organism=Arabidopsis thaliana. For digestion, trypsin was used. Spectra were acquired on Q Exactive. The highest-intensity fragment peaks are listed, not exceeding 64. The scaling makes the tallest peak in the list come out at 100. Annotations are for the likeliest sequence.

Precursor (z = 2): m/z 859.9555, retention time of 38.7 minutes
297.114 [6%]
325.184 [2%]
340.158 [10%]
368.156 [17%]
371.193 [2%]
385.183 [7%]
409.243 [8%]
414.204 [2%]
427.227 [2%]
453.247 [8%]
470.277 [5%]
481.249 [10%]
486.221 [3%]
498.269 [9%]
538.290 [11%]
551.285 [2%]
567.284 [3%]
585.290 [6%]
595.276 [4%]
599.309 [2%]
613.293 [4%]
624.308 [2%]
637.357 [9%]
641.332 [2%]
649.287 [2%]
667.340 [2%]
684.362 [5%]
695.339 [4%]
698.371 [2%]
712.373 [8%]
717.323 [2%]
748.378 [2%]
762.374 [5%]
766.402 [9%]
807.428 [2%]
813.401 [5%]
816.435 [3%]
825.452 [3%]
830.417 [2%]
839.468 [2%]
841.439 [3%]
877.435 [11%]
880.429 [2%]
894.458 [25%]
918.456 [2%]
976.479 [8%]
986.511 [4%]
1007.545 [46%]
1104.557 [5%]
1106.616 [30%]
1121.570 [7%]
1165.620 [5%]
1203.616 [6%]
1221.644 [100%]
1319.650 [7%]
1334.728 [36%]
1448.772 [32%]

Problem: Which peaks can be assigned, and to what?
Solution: 409.243 [y(3)+], 538.290 [y(4)+], 637.357 [y(5)+], 766.402 [y(6)+], 894.458 [y(7)+], 1007.545 [y(8)+], 1106.616 [y(9)+], 1221.644 [y(10)+], 1334.728 [y(11)+], 1448.772 [y(12)+], 385.183 [b(5)+], 498.269 [b(6)+], 613.293 [b(7)+], 712.373 [b(8)+], 825.452 [b(9)+], 877.435 [y(7)-NH3+], 368.156 [b(5)-NH3+], 695.339 [b(8)-NH3+], 470.277 [a(6)+], 371.193 [internal IQE], 486.221 [internal QEVE]

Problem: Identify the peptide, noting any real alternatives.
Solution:
1. AGAANLDVIQEVEYVK 0.99